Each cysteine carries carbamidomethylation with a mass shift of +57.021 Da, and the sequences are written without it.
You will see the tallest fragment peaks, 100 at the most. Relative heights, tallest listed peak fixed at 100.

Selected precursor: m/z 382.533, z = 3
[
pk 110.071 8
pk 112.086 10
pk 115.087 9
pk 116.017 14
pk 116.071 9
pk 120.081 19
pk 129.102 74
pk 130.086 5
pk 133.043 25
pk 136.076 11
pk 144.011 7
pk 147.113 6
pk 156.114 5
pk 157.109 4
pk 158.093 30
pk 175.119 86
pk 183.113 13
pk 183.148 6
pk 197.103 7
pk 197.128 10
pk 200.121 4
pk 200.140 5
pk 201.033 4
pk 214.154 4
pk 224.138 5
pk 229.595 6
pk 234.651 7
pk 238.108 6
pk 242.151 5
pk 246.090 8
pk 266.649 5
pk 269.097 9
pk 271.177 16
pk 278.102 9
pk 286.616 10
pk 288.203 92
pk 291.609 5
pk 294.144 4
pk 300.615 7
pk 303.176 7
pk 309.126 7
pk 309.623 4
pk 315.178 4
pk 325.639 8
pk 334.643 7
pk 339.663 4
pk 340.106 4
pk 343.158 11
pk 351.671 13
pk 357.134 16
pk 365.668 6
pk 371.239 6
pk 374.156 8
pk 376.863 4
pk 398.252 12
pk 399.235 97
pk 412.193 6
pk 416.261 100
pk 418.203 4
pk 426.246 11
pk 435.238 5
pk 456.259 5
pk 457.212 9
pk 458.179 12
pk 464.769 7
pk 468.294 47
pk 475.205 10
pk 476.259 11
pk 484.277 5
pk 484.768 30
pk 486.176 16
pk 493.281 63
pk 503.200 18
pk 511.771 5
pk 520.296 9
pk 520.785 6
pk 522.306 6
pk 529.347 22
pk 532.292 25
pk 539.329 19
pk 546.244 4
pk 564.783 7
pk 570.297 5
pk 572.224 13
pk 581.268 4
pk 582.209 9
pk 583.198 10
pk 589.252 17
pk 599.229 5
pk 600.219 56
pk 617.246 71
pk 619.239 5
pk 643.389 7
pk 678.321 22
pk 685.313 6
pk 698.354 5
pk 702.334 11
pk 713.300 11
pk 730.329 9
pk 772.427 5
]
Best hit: CGRENLQLR
Confidence: very high
Modified residues: only the fixed ones
Molecular formula: C45H80N18O15S
Calculated mass: 1144.5771 Da
Backbone bonds with an ion: 8 of 8
Measured neutral mass: 1144.577 Da
Matched peaks: 416.261: y3; 399.235: y3-NH3; 288.203: y2; 175.119: y1; 617.246: b5; 493.281: y8(2+); 600.219: b5-NH3; 484.768: y8-NH3(2+); 158.093: y1-NH3; 133.043: a1; 529.347: y4; 503.200: b4; 589.252: a5; 357.134: b3-NH3; 271.177: y2-NH3; 486.176: b4-NH3; 398.252: y3-H2O; 702.334: a6; 713.300: b6-NH3; 112.086: R-NH3 immonium; 475.205: a4; 457.212: int(GREN); 730.329: b6; 374.156: b3; 309.126: b5(2+); 464.769: y7(2+); 300.615: b5-NH3(2+); 643.389: y5; 365.668: b6(2+); 772.427: y6; 456.259: y7-NH3(2+); 242.151: int(LQ); 599.229: b5-H2O; 484.277: y8-H2O(2+); 157.109: y1-H2O; 200.121: y3-NH3(2+); 214.154: int(LQ-CO)

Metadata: The sample: run type: standard. The technique used to fragment the peptides was HCD. These are synthetic peptides, not a digest.